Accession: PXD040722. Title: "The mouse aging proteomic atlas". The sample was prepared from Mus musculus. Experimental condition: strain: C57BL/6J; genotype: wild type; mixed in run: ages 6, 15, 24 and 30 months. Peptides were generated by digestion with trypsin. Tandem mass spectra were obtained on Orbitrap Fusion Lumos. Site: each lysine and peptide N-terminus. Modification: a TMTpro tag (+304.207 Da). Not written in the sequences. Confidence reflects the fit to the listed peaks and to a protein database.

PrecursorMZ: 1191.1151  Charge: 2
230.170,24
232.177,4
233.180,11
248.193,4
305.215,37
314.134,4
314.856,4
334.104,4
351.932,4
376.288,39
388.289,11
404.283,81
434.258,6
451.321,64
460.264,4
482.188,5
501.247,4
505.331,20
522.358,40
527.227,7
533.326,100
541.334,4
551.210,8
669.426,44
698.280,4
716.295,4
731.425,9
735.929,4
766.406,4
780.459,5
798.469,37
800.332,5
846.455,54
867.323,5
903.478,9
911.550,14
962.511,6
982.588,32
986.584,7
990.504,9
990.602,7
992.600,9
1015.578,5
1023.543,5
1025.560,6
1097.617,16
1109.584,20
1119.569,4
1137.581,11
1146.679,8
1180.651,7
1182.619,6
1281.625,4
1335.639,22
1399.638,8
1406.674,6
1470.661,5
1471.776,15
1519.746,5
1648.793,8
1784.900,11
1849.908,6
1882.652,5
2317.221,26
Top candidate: VEPTDGSFM(+15.99)DAIEFAK - 99%
Modified residues: oxidation on M9 | Formula: C94[13C]14H167N19[15N]4O34S | Monoisotopic mass: 2380.2118 Da | Mass error: +1.6 ppm | Matched intensity: 75% | Bonds covered: 14 of 15 | Source protein: Hydroxyacid-oxoacid transhydrogenase, mitochondrial (Adhfe1, Q8R0N6) | Protein positions: 110-125 | Protein's organism: Mus musculus | Order taken from the database: P3-T4
Fragment matches: cleaved tag = 305.215 | int. PTD = 314.134 | int. M(+15.99)DA = 334.104 | a1 = 376.288 | b1 = 404.283 | y1 = 451.321 | a2 = 505.331 | y2 = 522.358 | b2 = 533.326 | y3 = 669.426 | b4 = 731.425 | y4-H2O = 780.459 | y4 = 798.469 | b5 = 846.455 | b6 = 903.478 | y5 = 911.550 | a7 = 962.511 | y6 = 982.588 | b7 = 990.504 | y7 = 1097.617 | a8 = 1109.584 | b8-H2O = 1119.569 | b8 = 1137.581 | y8-CH4SO = 1180.651 | b10-CH4SO = 1335.639 | b10 = 1399.638 | b11-CH4SO = 1406.674 | y11-CH4SO = 1471.776 | y14-CH4SO = 1784.900